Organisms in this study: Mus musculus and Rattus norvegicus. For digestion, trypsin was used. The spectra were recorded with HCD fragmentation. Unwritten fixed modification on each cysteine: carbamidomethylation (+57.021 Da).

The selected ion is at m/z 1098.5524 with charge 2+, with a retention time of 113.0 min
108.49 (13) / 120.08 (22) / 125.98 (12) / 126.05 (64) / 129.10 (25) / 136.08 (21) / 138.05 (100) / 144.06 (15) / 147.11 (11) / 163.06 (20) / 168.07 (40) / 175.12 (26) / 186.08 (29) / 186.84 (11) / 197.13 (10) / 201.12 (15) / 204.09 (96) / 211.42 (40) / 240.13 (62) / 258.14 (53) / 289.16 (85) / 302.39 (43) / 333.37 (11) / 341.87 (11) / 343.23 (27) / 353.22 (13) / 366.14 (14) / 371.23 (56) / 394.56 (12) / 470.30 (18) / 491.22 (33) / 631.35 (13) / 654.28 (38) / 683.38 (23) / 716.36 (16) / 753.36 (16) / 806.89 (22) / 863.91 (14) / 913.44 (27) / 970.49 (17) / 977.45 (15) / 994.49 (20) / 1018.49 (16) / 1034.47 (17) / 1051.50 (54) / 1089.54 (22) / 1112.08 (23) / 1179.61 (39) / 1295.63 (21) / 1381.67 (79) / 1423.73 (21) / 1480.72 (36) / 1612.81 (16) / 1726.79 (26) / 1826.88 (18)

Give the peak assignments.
{"y1": 175.12, "y2": 289.16, "y4": 491.22, "y5": 654.28, "y8": 994.49, "y9": 1051.50, "y10": 1179.61, "y12": 1381.67, "y13": 1480.72, "y15": 1726.79, "y15^2+": 863.91, "y16^2+": 913.44, "b3": 258.14, "b4": 371.23, "b5": 470.30, "b7": 716.36, "y8-NH3": 977.45, "y9-NH3": 1034.47, "b3-H2O": 240.13, "b4-H2O": 353.22, "a4": 343.23, "parent-H2O^2+": 1089.54, "internal SL": 201.12, "Y immonium": 136.08}

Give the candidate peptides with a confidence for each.
GSLIVDMVSDKGNLIYSDNR - 99%

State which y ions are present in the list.
y1, y2, y4, y5, y8, y9, y10, y12, y13, y15 and y16.